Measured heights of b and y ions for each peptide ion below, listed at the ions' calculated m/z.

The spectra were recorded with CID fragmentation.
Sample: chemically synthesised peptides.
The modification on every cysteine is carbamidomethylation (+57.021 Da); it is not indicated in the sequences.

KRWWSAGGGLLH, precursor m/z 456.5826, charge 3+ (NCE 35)
  143.1053: 1 <b2++>
  156.0768: 54 <y1>
  191.6261: 1 <y3++>
  220.1368: 1 <y4++>
  236.1450: 1 <b3++>
  248.6475: 3 <y5++>
  269.1608: 12 <y2>
  277.1583: 7 <y6++>
  285.2033: 9 <b2>
  312.6768: 8 <y7++>
  329.1846: 6 <b4++>
  356.1928: 12 <y8++>
  372.7007: 11 <b5++>
  382.2449: 5 <y3>
  408.2192: 35 <b6++>
  436.7299: 10 <b7++>
  439.2664: 31 <y4>
  449.2325: 5 <y9++>
  465.2407: 2 <b8++>
  471.2827: 3 <b3>
  493.7514: 4 <b9++>
  496.2878: 24 <y5>
  542.2722: 8 <y10++>
  550.2934: 29 <b10++>
  553.3093: 100 <y6>
  606.8354: 79 <b11++>
  620.3227: 22 <y11++>
  624.3464: 30 <y7>
  657.3620: 9 <b4>
  711.3784: 13 <y8>
  744.3940: 5 <b5>
  815.4311: 5 <b6>
  872.4526: 1 <b7>
  897.4577: 1 <y9>
  929.4741: 1 <b8>
  986.4955: 1 <b9>
  1083.5370: 1 <y10>
  1099.5796: 2 <b10>

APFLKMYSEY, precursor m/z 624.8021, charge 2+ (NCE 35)
  182.0812: 10 <y1>
  279.1759: 1 <b5++>
  311.1237: 5 <y2>
  316.1656: 14 <b3>
  398.1558: 15 <y3>
  426.2278: 1 <b7++>
  429.2496: 19 <b4>
  467.2230: 1 <y7++>
  469.7439: 2 <b8++>
  534.2651: 53 <b9++>
  540.7571: 23 <y8++>
  557.3446: 13 <b5>
  561.2191: 7 <y4>
  589.2836: 100 <y9++>
  688.3851: 12 <b6>
  692.2596: 11 <y5>
  820.3546: 50 <y6>
  851.4484: 49 <b7>
  933.4387: 31 <y7>
  938.4804: 24 <b8>
  1067.5231: 63 <b9>
  1080.5071: 42 <y8>
  1177.5598: 1 <y9>

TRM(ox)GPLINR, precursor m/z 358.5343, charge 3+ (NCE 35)
  175.1190: 3 <y1>
  201.6266: 10 <y3++>
  203.0994: 2 <b3++>
  231.6101: 3 <b4++>
  258.1561: 4 <b2>
  258.1686: 4 <y4++>
  280.1365: 34 <b5++>
  289.1619: 37 <y2>
  306.6950: 16 <y5++>
  335.2057: 4 <y6++>
  336.6785: 57 <b6++>
  393.2206: 19 <b7++>
  402.2459: 100 <y3>
  405.1915: 2 <b3>
  408.7234: 7 <y7++>
  450.2420: 2 <b8++>
  462.2129: 12 <b4>
  486.7740: 10 <y8++>
  515.3300: 25 <y4>
  559.2657: 1 <b5>
  612.3828: 2 <y5>
  669.4042: 1 <y6>
  672.3497: 10 <b6>
  785.4338: 1 <b7>